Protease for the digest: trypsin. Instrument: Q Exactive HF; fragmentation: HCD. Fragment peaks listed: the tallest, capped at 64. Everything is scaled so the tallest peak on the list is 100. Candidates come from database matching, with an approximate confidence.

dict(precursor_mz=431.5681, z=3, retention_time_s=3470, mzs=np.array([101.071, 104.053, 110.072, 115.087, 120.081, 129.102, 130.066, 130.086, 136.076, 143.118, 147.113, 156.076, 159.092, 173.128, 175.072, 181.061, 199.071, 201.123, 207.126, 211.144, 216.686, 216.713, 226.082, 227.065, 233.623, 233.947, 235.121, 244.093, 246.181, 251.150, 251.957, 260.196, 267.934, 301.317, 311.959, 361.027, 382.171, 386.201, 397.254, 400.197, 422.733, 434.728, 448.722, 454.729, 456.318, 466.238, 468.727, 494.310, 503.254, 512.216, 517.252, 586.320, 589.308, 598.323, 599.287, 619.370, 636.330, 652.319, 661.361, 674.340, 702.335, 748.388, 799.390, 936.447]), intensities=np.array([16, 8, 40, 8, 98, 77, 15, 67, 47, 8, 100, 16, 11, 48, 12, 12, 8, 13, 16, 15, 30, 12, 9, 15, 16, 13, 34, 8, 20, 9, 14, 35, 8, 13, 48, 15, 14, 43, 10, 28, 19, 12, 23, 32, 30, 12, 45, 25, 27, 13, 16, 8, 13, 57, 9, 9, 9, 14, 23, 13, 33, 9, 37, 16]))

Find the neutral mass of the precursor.
It comes to 1291.682 Da, via (m/z − 1.00728) × 3.

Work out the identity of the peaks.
[(110.072, "immonium H"), (120.081, "immonium F"), (129.102, "y1-H2O"), (130.086, "y1-NH3"), (147.113, "y1"), (159.092, "immonium W"), (233.623, "b4²⁺"), (260.196, "y2"), (397.254, "y3"), (400.197, "b6²⁺"), (448.722, "b7²⁺"), (466.238, "b4"), (494.310, "y4"), (517.252, "b8²⁺"), (589.308, "y9-H2O²⁺"), (598.323, "y9²⁺"), (652.319, "b5"), (702.335, "internal-PRDWF"), (799.390, "b6")]

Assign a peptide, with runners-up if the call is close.
PPRDWFPHIK
Assignment confidence: confident